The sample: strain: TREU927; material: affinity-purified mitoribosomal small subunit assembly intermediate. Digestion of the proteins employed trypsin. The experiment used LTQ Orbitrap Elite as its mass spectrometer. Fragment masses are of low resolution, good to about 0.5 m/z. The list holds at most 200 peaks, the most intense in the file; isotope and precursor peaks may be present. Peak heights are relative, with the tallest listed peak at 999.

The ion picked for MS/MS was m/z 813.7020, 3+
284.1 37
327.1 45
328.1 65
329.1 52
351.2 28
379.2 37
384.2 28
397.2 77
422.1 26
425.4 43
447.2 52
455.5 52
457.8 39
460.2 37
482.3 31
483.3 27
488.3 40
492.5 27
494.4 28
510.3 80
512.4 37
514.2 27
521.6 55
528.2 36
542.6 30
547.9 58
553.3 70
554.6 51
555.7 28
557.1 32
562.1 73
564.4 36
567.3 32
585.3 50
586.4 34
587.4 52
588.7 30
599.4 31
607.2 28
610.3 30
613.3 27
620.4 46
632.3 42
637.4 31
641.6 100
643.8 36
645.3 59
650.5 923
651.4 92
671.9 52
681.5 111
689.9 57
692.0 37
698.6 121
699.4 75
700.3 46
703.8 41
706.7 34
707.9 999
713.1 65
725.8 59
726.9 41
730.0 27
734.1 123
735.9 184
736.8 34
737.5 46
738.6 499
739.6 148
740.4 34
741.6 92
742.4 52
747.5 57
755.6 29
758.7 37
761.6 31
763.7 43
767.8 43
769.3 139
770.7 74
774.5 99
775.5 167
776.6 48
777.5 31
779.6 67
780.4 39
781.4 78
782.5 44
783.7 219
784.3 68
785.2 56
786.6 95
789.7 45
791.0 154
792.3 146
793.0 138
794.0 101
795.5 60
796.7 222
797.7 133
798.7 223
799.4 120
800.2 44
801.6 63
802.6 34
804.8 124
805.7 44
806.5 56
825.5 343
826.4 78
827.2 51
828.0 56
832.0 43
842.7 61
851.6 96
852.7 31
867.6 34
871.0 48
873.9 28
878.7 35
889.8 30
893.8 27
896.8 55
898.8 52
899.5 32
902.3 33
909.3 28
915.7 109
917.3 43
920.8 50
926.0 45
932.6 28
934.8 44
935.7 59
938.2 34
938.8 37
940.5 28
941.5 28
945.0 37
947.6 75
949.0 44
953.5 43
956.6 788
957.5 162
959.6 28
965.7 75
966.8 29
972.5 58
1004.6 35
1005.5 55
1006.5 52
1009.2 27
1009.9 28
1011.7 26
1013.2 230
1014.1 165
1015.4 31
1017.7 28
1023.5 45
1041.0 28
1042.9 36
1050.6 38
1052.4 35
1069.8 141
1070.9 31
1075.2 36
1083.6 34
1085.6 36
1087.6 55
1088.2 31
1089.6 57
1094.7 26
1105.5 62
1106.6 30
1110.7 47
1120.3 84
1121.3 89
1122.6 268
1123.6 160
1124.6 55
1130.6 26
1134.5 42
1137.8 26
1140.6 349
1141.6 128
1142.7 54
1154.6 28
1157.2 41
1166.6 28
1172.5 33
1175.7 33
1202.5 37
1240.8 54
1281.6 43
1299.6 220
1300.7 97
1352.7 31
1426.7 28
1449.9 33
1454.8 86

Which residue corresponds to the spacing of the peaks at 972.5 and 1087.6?
It works out to 115.1, which fits aspartate (D) (residue mass 115.0).

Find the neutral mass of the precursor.
2438.084 Da, the result of (m/z minus 1.00728) times 3.

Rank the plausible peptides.
EATLIDNHM[Oxidation]VPDDFSGGAFMQK (prob. 0.98)

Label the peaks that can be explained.
y12++ 650.5; y17++ 956.6; y7 738.6; b10 1140.6; y8 825.5; b10-H2O 1122.6; y18++ 1013.2; y12 1299.6; b10-H2O M+1 1123.6; y7 M+1 739.6; y19++ 1069.8; b10 M+1 1141.6; y6 681.5; y12 M+1 1300.7; b15++ 851.6; y20++ 1120.3; y8 M+1 826.4; y4 553.3; y9 972.5; y10 1087.6; y11 1202.5; b12 1352.7

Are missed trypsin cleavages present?
None were missed.

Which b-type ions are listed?
b10, b12 and b15.

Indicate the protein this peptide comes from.
3-hydroxyacyl-CoA dehydrogenase C-terminal domain-containing protein (Tb10.70.3190, Q38BJ2), residues 392 to 413.